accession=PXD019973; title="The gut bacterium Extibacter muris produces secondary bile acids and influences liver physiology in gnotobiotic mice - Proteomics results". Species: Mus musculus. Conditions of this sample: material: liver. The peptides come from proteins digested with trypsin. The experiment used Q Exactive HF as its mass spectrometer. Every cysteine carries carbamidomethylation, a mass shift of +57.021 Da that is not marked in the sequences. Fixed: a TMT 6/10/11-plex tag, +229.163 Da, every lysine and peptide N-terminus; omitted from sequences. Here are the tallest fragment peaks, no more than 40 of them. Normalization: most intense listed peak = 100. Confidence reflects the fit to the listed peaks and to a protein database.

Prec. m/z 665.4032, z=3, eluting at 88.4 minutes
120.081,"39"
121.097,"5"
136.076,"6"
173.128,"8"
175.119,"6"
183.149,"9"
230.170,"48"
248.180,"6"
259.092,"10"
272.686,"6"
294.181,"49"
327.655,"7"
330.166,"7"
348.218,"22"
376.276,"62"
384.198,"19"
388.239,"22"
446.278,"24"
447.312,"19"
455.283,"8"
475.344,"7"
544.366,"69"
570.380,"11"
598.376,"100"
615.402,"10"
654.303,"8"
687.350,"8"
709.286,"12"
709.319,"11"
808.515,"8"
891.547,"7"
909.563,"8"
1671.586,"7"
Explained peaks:
* 230.170 = tag ion
* 259.092 = int EE
* 272.686 = y3^2
* 330.166 = int TVE
* 376.276 = y1
* 388.239 = b2
* 447.312 = y2
* 544.366 = y3
* 570.380 = a4
* 598.376 = b4
* 615.402 = y4
* 808.515 = b6
* 891.547 = b7-H2O
* 909.563 = b7
Match: SAPLPLTVEELAPAK
Certainty: 99%
Modified residues: only the fixed ones | Calculated mass: 1993.1865 Da | Precursor mass error: +0.6 ppm | Bond coverage: 8 of 14 | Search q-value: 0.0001 | Protein's organism: Mus musculus | Order not fixed by the main ion series: S1-A2, P3-L4, P5-L6, V8-L11